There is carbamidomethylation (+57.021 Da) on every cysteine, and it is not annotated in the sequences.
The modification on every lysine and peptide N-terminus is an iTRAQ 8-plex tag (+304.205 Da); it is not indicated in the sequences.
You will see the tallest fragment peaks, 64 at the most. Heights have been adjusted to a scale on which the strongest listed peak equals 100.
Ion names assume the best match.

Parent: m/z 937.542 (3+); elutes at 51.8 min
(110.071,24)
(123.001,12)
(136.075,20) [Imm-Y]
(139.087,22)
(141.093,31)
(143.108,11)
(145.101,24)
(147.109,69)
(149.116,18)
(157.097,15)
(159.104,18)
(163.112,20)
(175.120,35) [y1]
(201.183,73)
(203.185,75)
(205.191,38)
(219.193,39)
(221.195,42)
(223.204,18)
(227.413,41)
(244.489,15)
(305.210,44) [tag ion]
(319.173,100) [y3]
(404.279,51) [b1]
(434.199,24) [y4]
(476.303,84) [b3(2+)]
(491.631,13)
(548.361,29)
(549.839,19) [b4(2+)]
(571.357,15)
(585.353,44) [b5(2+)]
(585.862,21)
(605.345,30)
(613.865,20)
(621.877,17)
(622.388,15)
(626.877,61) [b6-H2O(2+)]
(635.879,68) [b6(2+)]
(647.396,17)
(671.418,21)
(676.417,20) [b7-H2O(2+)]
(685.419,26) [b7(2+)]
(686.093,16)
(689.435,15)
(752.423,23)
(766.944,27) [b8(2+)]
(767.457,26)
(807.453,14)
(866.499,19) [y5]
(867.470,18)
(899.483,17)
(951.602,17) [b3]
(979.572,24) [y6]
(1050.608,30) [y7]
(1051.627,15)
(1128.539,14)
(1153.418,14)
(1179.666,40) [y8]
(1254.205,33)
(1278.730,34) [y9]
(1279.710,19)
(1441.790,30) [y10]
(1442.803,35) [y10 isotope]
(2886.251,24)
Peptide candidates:
  VKDFATVYVEAIKDSGR (99%)
Formula: C106[13C]21H208N31[15N]3O36; Calculated mass: 2809.6106 Da; Backbone bonds with an ion: 14 of 16; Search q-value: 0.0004; Neutral mass: 2809.604 Da; Stretches of unproven order: K2-D3, S15-G16

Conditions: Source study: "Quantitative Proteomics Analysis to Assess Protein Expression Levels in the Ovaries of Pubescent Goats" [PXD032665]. Derived from Capra hircus. Sample conditions: strain: Anhui white goat; material: ovary; itraq mix: prepubertal and pubertal ovaries. Proteins were cut into peptides with trypsin. Measured on Q Exactive HF.